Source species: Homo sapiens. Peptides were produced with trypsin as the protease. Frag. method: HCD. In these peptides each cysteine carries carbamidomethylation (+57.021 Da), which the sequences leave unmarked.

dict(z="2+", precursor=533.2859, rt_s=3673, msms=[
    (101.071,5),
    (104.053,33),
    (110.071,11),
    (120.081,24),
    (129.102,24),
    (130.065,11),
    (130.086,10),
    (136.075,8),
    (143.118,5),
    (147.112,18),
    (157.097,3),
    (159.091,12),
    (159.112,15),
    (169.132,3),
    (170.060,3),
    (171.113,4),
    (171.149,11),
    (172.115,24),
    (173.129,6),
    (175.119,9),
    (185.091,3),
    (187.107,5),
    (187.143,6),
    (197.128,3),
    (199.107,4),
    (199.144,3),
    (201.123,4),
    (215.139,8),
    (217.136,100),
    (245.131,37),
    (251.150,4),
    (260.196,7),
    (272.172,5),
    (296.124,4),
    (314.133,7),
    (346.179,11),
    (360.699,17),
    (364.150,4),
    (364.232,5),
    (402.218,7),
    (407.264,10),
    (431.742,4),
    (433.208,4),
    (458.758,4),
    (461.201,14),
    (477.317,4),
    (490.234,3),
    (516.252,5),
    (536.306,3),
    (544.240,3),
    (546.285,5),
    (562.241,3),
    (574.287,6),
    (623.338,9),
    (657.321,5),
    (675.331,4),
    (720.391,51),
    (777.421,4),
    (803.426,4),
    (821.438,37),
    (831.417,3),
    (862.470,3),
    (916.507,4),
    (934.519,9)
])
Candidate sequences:
  MLTPSEFLK [very strong]
Elemental formula: C49H80N10O14S | Theoretical neutral mass: 1064.5576 Da | Intensity explained: 71% | Protein: Hydrocephalus-inducing protein homolog (HYDIN, Q4G0P3) | Residues: 45-53 | Organism: Homo sapiens | Measured neutral mass: 1064.557 Da | Order not fixed by the main ion series: none
Peak labels:
217.136  a2
720.391  y6
821.438  y7
245.131  b2
104.053  immonium M
129.102  y1-H2O
120.081  immonium F
147.112  y1
360.699  y6 2+
461.201  internal-PSEF
346.179  b3
407.264  y3
130.086  y1-NH3
934.519  y8
623.338  y5
215.139  internal-LT
314.133  internal-PSE
260.196  y2
402.218  y7-H2O 2+
187.143  internal-LT-CO
574.287  internal-PSEFL
171.113  internal-TP-CO
296.124  internal-PSE-H2O
916.507  y8-H2O
364.150  internal-SEF
199.107  internal-TP
803.426  y7-H2O
458.758  y8-H2O 2+
197.128  internal-LT-H2O
157.097  internal-PS-CO
536.306  y4
185.091  internal-PS